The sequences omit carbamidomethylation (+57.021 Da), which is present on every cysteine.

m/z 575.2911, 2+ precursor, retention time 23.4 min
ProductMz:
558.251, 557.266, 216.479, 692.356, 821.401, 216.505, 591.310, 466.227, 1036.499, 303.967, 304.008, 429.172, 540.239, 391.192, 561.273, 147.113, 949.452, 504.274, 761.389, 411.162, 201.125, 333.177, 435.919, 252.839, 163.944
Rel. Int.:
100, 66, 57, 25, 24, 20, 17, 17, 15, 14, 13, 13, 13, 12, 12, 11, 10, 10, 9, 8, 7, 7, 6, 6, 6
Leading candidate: ISQETSISER
Reliability: 99%
Competing matches: none in contention
Mods: none | Chemical formula: C46H80N14O20 | Monoisotopic mass: 1148.5673 Da | Precursor mass error: +0.3 ppm | Observed mass: 1148.568 Da | Order taken from the database: S8-R10
Peak assignments: 201.125 = b(2), 391.192 = y(3), 466.227 = y(8)-H2O++, 504.274 = y(4), 591.310 = y(5), 692.356 = y(6), 821.401 = y(7), 949.452 = y(8), 1036.499 = y(9)

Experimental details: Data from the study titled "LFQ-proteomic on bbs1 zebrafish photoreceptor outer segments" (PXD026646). Taxon: Danio rerio. The protein sample was treated with trypsin for digestion. Data were collected with HCD fragmentation on Q Exactive HF.